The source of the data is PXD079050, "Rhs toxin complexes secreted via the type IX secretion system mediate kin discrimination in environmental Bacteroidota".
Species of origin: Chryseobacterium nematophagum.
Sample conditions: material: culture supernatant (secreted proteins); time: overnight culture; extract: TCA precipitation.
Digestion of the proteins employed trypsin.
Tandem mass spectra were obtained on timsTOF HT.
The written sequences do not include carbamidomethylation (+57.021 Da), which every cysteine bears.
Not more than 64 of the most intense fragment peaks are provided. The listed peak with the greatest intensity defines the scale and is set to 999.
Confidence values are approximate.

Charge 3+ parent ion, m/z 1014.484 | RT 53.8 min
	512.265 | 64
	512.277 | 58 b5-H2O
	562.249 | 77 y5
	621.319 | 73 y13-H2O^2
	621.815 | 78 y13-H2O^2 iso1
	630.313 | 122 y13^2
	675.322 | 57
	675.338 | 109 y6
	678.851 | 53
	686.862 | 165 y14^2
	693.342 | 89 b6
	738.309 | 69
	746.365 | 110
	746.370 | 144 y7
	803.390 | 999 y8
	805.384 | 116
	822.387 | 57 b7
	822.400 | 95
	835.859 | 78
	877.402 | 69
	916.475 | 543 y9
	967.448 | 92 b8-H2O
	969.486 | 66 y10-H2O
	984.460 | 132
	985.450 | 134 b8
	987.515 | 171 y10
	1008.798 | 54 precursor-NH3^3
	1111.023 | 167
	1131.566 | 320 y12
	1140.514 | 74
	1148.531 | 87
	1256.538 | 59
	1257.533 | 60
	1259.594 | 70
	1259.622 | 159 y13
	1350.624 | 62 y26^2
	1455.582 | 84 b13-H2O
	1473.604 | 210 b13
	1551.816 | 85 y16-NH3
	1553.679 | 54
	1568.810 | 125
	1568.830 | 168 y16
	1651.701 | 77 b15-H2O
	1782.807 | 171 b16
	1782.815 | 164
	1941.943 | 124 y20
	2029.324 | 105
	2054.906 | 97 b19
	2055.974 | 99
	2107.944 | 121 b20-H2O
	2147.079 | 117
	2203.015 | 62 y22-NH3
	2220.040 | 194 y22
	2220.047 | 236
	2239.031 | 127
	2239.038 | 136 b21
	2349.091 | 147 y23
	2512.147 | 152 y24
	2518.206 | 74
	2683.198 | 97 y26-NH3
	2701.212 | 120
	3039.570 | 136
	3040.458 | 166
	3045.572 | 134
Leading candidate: DLLSTYEYDGDNSPVIQGSALGALNGDEK, 0.99
Chemical formula: C130H201N33O51
Monoisotopic mass: 3040.4149 Da
Explained intensity: 65%
Protein match: Elongation factor Tu (tuf, A0A3M7TJ53)
Organism: Chryseobacterium nematophagum
Observed mass: 3040.430 Da
Stretches of unproven order: D1-L3, S4-T5, G10-S13, P14-V15, G18-S19, N25-K29